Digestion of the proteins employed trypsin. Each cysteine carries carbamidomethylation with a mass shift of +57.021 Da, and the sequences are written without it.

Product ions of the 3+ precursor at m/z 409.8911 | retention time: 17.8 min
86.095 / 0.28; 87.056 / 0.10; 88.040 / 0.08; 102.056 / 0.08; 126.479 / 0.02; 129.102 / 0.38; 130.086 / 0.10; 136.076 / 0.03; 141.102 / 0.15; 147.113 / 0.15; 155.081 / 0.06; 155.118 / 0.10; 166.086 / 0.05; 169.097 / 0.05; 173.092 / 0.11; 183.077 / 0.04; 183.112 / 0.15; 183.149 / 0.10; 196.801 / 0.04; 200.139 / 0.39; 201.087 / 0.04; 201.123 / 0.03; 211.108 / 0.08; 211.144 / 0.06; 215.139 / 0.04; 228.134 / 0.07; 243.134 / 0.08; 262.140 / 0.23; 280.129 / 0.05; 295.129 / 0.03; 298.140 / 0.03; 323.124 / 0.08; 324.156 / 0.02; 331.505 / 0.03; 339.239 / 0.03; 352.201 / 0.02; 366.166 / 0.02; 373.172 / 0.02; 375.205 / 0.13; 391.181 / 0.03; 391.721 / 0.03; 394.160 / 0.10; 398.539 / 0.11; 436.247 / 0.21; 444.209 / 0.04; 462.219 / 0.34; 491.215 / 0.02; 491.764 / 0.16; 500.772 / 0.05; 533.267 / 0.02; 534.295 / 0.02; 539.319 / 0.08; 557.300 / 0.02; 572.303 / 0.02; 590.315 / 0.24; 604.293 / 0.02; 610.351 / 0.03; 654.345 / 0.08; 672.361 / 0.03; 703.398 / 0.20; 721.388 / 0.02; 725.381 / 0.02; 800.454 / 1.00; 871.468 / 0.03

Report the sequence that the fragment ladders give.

In neutral form, the 3+ precursor at m/z 409.8911 has a mass of 1226.651 Da.

y-ion series, C-terminus onward, starting at 19.018 (water plus a proton):
y1 147.113: +128.095 = K
y2 262.140: +115.027 = D
y3 391.181: +129.041 = E
y4 462.219: +71.038 = A
y5 590.315: +128.096 = K
y6 703.398: +113.083 = L/I
y7 800.454: +97.056 = P
From the last y ion to the intact peptide (MH+): 427.20 = an unresolved gap

Reading, N- to C-terminus: [427.20 Da]PLKAEDK (unresolved stretches are given as masses). Mass does not tell L from I, so L stands for either.

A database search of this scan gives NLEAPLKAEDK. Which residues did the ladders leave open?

Gap 427.20 -> NLEA (427.207)
Whole peptide: calculated 1226.651 Da, measured 1226.651.

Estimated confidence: firm
Fragment matches: 800.454 [y7], 200.139 [a2], 129.102 [y1-H2O], 462.219 [y4], 86.095 [imm. L/I], 590.315 [y5], 262.140 [y2], 436.247 [y8²⁺], 703.398 [y6], 491.764 [y9-H2O²⁺], 147.113 [y1], 141.102 [AP-CO internal], 173.092 [EA-CO internal], 183.149 [PL-CO internal], 130.086 [y1-NH3], 87.056 [a1], 102.056 [imm. E], 88.040 [imm. D], 211.108 [b2-NH3], 654.345 [PLKAED internal], 539.319 [PLKAE internal], 243.134 [LE internal], 228.134 [b2], 211.144 [PL internal], 280.129 [EAP-H2O internal], 500.772 [y9²⁺], 169.097 [AP internal], 201.087 [EA internal], 183.077 [EA-H2O internal], 444.209 [y4-H2O], 215.139 [LE-CO internal], 298.140 [EAP internal], 339.239 [PLK internal], 391.721 [y7-H2O²⁺], 391.181 [y3], 373.172 [y3-H2O], 352.201 [y6²⁺], 572.303 [y5-H2O]